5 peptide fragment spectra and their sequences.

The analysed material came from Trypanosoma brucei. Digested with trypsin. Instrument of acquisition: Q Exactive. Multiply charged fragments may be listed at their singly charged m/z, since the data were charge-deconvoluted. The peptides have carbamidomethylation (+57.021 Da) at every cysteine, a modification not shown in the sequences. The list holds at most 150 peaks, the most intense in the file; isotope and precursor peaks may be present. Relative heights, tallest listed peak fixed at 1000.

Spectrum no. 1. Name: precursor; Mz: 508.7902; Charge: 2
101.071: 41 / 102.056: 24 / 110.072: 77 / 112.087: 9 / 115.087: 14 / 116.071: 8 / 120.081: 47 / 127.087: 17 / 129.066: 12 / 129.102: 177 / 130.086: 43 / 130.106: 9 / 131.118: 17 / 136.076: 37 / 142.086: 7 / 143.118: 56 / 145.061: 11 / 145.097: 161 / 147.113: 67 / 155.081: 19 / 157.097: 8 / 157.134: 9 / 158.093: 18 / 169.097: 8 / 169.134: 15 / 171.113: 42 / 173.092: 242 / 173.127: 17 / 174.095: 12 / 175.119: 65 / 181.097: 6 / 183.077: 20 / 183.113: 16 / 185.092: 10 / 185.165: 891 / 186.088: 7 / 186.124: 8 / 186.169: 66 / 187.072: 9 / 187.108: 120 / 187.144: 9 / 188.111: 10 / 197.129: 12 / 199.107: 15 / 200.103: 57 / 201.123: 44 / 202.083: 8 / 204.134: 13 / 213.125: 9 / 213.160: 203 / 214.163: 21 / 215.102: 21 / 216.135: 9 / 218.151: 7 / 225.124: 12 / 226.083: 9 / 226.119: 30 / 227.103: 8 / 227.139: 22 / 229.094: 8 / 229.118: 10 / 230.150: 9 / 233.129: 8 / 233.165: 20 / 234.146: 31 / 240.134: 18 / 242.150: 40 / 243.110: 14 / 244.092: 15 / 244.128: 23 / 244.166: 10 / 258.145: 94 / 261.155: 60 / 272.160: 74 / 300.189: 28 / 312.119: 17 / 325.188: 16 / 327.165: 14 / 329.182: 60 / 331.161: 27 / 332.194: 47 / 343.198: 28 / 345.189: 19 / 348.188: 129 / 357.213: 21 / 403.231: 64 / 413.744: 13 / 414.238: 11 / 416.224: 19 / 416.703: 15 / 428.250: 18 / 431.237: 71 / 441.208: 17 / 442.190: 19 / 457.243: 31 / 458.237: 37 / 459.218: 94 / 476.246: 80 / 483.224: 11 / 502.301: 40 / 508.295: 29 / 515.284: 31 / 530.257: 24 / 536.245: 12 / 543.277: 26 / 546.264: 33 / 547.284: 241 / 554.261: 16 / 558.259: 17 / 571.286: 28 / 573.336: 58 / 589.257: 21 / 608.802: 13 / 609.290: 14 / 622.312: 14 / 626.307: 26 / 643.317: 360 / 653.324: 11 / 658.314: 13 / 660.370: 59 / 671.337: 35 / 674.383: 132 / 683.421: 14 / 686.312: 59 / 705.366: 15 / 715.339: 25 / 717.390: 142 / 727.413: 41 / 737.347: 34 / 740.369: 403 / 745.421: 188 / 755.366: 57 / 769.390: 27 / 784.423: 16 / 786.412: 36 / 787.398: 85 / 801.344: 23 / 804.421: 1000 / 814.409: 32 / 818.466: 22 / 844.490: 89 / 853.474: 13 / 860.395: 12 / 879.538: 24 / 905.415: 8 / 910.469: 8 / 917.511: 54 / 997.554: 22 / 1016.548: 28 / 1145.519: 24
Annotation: y1 +K at 147.113, y2 +G at 204.134, y3 +G at 261.155, y4 +A at 332.194, y5 +A at 403.231, y6 +V at 502.301, y7 +A at 573.336, y8 +T at 674.383, y9 +A at 745.421, y10 +V at 844.490, b2 +TA at 173.092, b3 +V at 272.160, b4 +A at 343.198, b6 +TA at 515.284, y1-H2O at 129.102, y1-NH3 at 130.086, y2-H2O at 186.124, y2-NH3 at 187.108, y3-NH3 at 244.128, y8-NH3++ at 329.182, y9-H2O at 727.413, y10-H2O++ at 413.744, y10-NH3++ at 414.238, b2-H2O at 155.081, b4-H2O at 325.188, a2 at 145.097, a3 at 244.166, int. AGG at 186.088, int. AAG at 200.103, int. AVA at 242.150, y1-H2O isotope at 130.106, b2 isotope at 174.095, y2-NH3 isotope at 188.111
Best match: TAVATAVAAGGK
Confidence in the match: very strong
Alternative assignments: n/a

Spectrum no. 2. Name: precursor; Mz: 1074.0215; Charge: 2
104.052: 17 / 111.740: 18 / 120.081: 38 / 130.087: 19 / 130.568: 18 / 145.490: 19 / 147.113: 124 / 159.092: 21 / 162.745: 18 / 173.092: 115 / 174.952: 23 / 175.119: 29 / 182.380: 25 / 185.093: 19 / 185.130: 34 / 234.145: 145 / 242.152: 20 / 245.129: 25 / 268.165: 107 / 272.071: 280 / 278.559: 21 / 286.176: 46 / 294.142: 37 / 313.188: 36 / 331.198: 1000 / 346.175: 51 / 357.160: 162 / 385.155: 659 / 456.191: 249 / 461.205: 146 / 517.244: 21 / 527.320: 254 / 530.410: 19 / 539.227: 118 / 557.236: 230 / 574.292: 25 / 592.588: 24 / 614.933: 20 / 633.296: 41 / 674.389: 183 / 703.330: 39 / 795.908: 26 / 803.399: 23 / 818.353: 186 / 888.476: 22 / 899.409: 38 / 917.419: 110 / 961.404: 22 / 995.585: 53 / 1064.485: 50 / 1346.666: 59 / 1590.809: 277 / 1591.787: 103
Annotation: y1 +K at 147.113, y2 +S at 234.145, y3 +P at 331.198, y5 +PV at 527.320, y6 +F at 674.389, y8 +DV at 888.476, y14 at 1590.809, y14++ at 795.908, b2 +(pyro)-QC at 272.071, b3 +I at 385.155, b4 +A at 456.191, b5 +T at 557.236, y1-NH3 at 130.087, y3-H2O at 313.188, b5-H2O at 539.227, a3 at 357.160, int. AT at 173.092, int. PS at 185.093, int. IA at 185.130, int. PF at 245.129, int. IAT-H2O at 268.165, int. IAT at 286.176, int. TPF at 346.175, int. PFTD at 461.205, int. PFTDLE at 703.330, immonium F at 120.081
Best match: (pyro)-QCIATPFTDLEDVFPVPSK
Confidence in the match: very strong
Alternative assignments: n/a

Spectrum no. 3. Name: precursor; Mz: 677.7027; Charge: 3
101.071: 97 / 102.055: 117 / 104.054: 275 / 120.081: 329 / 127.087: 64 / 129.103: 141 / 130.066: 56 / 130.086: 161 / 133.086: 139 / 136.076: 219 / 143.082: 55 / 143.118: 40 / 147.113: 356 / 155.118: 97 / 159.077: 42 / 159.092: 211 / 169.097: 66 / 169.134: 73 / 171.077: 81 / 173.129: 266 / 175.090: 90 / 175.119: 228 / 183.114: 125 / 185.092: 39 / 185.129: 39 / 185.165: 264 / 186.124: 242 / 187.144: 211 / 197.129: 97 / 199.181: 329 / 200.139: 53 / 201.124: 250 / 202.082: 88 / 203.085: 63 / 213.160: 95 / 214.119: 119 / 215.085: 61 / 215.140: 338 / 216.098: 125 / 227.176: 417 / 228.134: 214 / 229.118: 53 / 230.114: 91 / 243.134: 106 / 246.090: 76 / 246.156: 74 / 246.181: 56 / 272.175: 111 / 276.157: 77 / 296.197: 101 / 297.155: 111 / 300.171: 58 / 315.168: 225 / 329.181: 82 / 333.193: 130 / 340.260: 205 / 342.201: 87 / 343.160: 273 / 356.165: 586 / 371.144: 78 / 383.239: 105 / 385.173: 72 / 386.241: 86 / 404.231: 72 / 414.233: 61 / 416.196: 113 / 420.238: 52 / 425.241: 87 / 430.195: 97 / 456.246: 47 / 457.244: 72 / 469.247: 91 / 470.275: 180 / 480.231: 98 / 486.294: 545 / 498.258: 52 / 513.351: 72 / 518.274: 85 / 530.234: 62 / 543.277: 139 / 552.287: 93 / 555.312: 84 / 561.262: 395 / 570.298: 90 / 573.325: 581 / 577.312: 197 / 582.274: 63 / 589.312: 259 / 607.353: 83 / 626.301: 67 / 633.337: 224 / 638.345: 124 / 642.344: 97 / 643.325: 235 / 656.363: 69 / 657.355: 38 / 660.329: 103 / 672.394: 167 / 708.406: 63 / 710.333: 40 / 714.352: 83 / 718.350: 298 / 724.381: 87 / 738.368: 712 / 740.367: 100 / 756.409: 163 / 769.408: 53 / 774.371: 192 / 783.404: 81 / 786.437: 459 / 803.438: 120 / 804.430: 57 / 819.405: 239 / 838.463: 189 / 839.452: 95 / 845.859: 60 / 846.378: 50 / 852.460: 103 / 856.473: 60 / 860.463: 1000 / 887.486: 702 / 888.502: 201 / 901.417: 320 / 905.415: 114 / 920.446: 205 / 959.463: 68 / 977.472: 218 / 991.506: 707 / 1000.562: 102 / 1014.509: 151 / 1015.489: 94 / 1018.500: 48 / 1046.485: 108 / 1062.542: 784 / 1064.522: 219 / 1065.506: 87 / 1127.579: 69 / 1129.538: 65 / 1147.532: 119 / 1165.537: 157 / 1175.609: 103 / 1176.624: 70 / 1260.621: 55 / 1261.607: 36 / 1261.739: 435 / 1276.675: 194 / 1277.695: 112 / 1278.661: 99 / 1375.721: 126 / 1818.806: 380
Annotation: y1 +K at 147.113, y2 +V at 246.181, y3 +H at 383.239, y4 +S at 470.275, y5 +Y at 633.337, y7 +GL at 803.438, y8 +G at 860.463, y9 +M at 991.506, y10 +A at 1062.542, y11 +I at 1175.609, y12 +T at 1276.675, y13 +V at 1375.721, b2 +LS at 201.124, b3 +N at 315.168, b4 +V at 414.233, b5 +E at 543.277, b6 +I at 656.363, b8 +VT at 856.473, y1-H2O at 129.103, y1-NH3 at 130.086, b2-H2O at 183.114, b3-H2O at 297.155, b6-H2O at 638.345, b8-H2O at 838.463, b8-NH3 at 839.452, a2 at 173.129, a4 at 386.241, int. GGL at 228.134, int. MGG at 246.090, int. VEI at 342.201, int. NVE at 343.160, int. SNVE at 430.195, int. NVEI at 456.246, immonium E at 102.055, immonium M at 104.054, immonium Y at 136.076
Best match: LSNVEIVTIAMGGLYSHVK
Confidence in the match: very strong
Alternative assignments: n/a

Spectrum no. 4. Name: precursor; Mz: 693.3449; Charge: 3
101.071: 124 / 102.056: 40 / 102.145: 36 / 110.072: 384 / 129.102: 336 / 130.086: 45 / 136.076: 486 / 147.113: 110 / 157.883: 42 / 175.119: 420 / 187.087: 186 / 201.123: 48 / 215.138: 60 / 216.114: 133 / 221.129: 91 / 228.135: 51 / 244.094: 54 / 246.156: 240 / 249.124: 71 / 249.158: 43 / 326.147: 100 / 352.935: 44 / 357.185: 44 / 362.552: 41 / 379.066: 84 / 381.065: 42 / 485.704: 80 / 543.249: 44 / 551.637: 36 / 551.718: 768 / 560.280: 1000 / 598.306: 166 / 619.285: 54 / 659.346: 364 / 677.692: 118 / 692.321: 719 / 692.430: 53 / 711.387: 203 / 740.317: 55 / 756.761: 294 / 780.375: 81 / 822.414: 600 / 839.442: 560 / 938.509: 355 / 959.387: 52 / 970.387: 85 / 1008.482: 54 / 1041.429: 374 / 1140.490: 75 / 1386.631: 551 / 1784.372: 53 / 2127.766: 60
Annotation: y1 +R at 175.119, y5 at 598.306, y6 +L at 711.387, y7 +Q at 839.442, y8 +V at 938.509, b3 +STH at 326.147, b9 at 970.387, b9++ at 485.704, b10 +A at 1041.429, b11 +V at 1140.490, y7-NH3 at 822.414, int. GAV at 228.135, immonium Q at 101.071, immonium H at 110.072
Best match: STHVMQDNGAVVQLNATHR
Confidence in the match: strong
Alternative assignments: n/a

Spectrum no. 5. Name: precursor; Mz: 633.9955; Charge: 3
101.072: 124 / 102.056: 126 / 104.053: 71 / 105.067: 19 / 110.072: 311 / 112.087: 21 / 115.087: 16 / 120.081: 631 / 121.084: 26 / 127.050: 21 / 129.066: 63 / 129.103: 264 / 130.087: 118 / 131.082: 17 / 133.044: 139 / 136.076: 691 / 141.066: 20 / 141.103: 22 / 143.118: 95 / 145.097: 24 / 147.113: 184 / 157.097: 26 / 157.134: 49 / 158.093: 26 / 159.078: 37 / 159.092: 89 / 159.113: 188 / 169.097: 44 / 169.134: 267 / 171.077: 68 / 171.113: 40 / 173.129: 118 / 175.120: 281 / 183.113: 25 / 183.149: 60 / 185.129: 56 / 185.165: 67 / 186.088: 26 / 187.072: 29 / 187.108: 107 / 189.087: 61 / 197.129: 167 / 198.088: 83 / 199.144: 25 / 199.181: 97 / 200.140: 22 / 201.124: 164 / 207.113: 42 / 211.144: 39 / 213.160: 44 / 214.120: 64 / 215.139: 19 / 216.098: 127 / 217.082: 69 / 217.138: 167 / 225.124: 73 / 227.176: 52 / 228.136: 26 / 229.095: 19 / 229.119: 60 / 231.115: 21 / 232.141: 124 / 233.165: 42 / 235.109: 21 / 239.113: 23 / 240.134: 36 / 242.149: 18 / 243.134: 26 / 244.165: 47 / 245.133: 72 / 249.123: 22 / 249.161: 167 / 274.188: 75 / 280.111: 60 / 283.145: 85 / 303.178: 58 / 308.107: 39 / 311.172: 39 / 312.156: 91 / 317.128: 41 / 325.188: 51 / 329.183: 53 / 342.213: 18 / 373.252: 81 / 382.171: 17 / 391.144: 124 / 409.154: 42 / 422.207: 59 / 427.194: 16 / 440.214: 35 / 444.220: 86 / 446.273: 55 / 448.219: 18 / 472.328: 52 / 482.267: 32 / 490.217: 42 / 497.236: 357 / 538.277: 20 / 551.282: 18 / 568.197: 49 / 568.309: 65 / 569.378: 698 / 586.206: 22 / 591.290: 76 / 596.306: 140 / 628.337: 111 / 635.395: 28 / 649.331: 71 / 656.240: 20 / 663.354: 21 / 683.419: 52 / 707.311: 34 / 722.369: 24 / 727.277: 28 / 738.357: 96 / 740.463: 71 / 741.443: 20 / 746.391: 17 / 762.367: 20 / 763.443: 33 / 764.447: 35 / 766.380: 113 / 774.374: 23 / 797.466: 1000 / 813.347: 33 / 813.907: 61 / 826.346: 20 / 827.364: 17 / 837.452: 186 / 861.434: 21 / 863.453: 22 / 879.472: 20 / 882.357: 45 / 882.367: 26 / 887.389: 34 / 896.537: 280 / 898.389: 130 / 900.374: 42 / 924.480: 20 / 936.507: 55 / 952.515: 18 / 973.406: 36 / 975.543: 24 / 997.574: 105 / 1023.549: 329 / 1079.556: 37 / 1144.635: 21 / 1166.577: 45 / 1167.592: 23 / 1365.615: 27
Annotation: y1 +R at 175.120, y2 +V at 274.188, y3 +V at 373.252, y4 +V at 472.328, y5 +P at 569.378, y6 +N at 683.419, y6++ at 342.213, y8 +GG at 797.466, y9 +V at 896.537, y10 +T at 997.574, b2 +(pyro)-QI at 225.124, b3 +S at 312.156, b4 +Q at 440.214, b5 +G at 497.236, b6 +V at 596.306, y1-NH3 at 158.093, y14-NH3++ at 722.369, b2-H2O at 207.113, b4-H2O at 422.207, a2 at 197.129, a6 at 568.309, int. VGG at 214.120, int. GGN at 229.095, int. NPV at 311.172, int. GVC at 317.128, int. ISQ at 329.183, int. CFT-H2O at 391.144, int. CFT at 409.154, immonium Q at 101.072, immonium R-NH3 at 112.087, immonium F at 120.081, immonium C(cam) at 133.044, immonium F isotope at 121.084
Best match: (pyro)-QISQGVCFTVGGNPVVVR
Confidence in the match: very strong
Alternative assignments: n/a